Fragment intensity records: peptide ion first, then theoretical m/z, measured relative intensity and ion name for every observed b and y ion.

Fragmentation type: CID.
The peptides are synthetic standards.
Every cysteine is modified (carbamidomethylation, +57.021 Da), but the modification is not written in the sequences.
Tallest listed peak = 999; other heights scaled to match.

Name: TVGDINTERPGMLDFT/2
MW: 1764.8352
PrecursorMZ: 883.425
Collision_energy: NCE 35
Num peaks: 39
258.145 2 b3
267.134 17 y2
373.172 39 b4
382.161 12 y3
486.256 53 b5
493.749 4 b9²⁺
495.245 37 y4
533.255 2 y9²⁺
542.275 5 b10²⁺
600.299 39 b6
626.285 11 y5
636.306 39 b12²⁺
640.801 10 y11²⁺
683.307 64 y6
692.848 99 b13²⁺
697.343 20 y12²⁺
701.346 37 b7
750.362 321 b14²⁺
754.856 7 y13²⁺
780.360 855 y7
783.367 222 y14²⁺
823.896 662 b15²⁺
830.389 80 b8
832.901 35 y15²⁺
936.461 356 y8
986.490 999 b9
1065.503 178 y9
1083.543 10 b10
1140.564 24 b11
1166.551 221 y10
1271.605 161 b12
1280.594 320 y11
1384.689 105 b13
1393.678 69 y12
1499.716 54 b14
1508.705 18 y13
1565.726 110 y14
1646.784 2 b15
1664.795 1 y15

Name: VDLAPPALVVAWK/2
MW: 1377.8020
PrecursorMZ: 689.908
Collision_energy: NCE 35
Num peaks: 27
215.103 8 b2
328.187 114 b3
333.192 5 y2
399.224 223 b4
404.229 10 y3
442.274 3 y8²⁺
490.800 469 y9²⁺
496.277 10 b5
503.298 16 y4
526.319 13 y10²⁺
582.861 48 y11²⁺
593.329 1 b6
602.366 8 y5
640.374 4 y12²⁺
664.366 4 b7
715.450 3 y6
777.451 8 b8
786.487 2 y7
876.519 12 b9
883.540 34 y8
975.587 12 b10
980.593 999 y9
1046.625 8 b11
1051.630 87 y10
1164.714 16 y11
1232.704 13 b12
1279.741 3 y12

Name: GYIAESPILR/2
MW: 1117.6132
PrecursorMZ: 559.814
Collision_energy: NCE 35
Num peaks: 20
175.119 47 y1
221.092 140 b2
288.203 95 y2
293.190 5 y5²⁺
334.176 371 b3
393.229 15 y7²⁺
401.287 35 y3
405.213 257 b4
449.771 527 y8²⁺
498.340 339 y4
531.303 102 y9²⁺
534.256 444 b5
585.372 688 y5
621.288 240 b6
714.414 607 y6
718.341 26 b7
785.452 999 y7
831.425 114 b8
898.536 142 y8
944.509 68 b9

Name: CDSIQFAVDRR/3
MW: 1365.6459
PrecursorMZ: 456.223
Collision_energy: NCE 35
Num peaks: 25
166.114 287 y2²⁺
175.119 42 y1
223.627 12 y3²⁺
273.161 16 y4²⁺
276.065 142 b2
308.680 55 y5²⁺
331.220 120 y2
363.097 63 b3
382.214 297 y6²⁺
446.243 834 y7²⁺
446.247 834 y3
476.181 13 b4
502.785 214 y8²⁺
545.315 18 y4
546.301 999 y9²⁺
596.774 18 b10²⁺
603.815 266 y10²⁺
604.240 238 b5
616.353 9 y5
751.308 7 b6
763.421 16 y6
822.345 8 b7
891.480 1 y7
921.413 7 b8
1036.440 47 b9

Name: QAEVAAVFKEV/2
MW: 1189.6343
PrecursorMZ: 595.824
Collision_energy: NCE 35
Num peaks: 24
200.103 32 b2
247.129 92 y2
311.184 18 y5²⁺
329.146 75 b3
375.224 253 y3
382.221 18 y7²⁺
428.214 75 b4
431.755 14 y8²⁺
472.764 46 b9²⁺
496.277 45 y9²⁺
499.251 71 b5
522.292 999 y4
537.285 994 b10²⁺
570.288 96 b6
621.361 411 y5
669.357 398 b7
692.398 420 y6
763.435 425 y7
816.425 177 b8
862.503 152 y8
944.520 238 b9
991.546 152 y9
1062.583 15 y10
1073.563 84 b10

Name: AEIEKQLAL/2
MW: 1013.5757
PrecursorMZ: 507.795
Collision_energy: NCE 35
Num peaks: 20
201.087 166 b2
203.139 156 y2
286.158 16 b5²⁺
314.171 76 b3
316.223 21 y3
350.187 4 b6²⁺
406.729 74 b7²⁺
407.755 330 y7²⁺
442.248 999 b8²⁺
443.214 127 b4
444.282 59 y4
472.277 12 y8²⁺
571.309 32 b5
572.377 114 y5
699.367 49 b6
701.419 206 y6
812.451 341 b7
814.503 355 y7
883.488 472 b8
943.546 1 y8

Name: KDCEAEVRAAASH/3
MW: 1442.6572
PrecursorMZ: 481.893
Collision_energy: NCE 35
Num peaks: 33
156.077 244 y1
193.095 1 y4²⁺
243.109 67 y2
244.129 35 b2
267.105 11 b4²⁺
302.623 10 b5²⁺
306.664 18 y6²⁺
314.146 28 y3
356.198 928 y7²⁺
367.145 14 b6²⁺
385.183 27 y4
404.160 26 b3
416.679 23 b7²⁺
420.720 41 y8²⁺
520.760 87 y10²⁺
530.248 48 b9²⁺
533.202 69 b4
565.767 63 b10²⁺
600.775 497 y11²⁺
601.285 497 b11²⁺
604.240 50 b5
612.321 75 y6
644.801 629 b12²⁺
658.288 999 y12²⁺
711.390 38 y7
733.282 292 b6
832.351 7 b7
840.432 14 y8
911.469 19 y9
988.452 5 b8
1040.512 10 y10
1130.526 1 b10
1288.595 1 b12

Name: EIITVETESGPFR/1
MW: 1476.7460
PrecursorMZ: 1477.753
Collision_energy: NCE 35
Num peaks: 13
419.240 20 y3
457.266 14 b4
476.262 122 y4
563.294 756 y5
685.377 16 b6
692.336 52 y6
793.384 999 y7
922.427 20 y8
1021.495 59 y9
1122.543 33 y10
1235.627 72 y11
1303.642 13 b12
1348.711 68 y12

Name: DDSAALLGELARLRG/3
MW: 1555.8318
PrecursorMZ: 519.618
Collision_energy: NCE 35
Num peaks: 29
173.116 10 y3²⁺
231.061 100 b2
232.140 14 y2
251.166 9 y4²⁺
286.685 20 y5²⁺
318.093 46 b3
343.227 88 y6²⁺
345.224 18 y3
389.130 69 b4
407.748 58 y7²⁺
436.259 412 y8²⁺
460.167 95 b5
492.801 559 y9²⁺
501.326 362 y4
549.343 440 y10²⁺
572.363 8 y5
573.251 60 b6
584.862 630 y11²⁺
606.815 17 b12²⁺
620.380 402 y12²⁺
663.896 999 y13²⁺
686.336 84 b7
721.410 53 y14²⁺
741.407 14 b14²⁺
743.357 17 b8
814.489 2 y7
871.511 1 y8
872.400 4 b9
985.484 2 b10

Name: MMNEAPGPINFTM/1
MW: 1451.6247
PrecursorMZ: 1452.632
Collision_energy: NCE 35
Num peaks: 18
506.174 2 b4
512.217 4 y4
577.211 4 b5
625.301 1 y5
674.264 4 b6
722.354 40 y6
731.285 2 b7
779.376 10 y7
828.338 1 b8
876.428 999 y8
941.422 57 b9
947.466 129 y9
1055.465 34 b10
1076.508 11 y10
1190.551 31 y11
1202.533 96 b11
1303.581 83 b12
1321.592 2 y12

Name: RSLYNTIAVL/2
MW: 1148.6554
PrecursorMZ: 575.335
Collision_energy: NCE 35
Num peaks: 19
231.170 38 y2
244.140 1 b2
302.207 19 y3
357.224 1 b3
368.193 1 b6²⁺
415.292 10 y4
424.735 26 b7²⁺
460.253 298 b8²⁺
509.788 999 b9²⁺
516.339 4 y5
520.288 5 b4
630.382 2 y6
634.331 6 b5
735.378 9 b6
793.445 2 y7
848.462 63 b7
906.529 3 y8
919.500 189 b8
1018.568 29 b9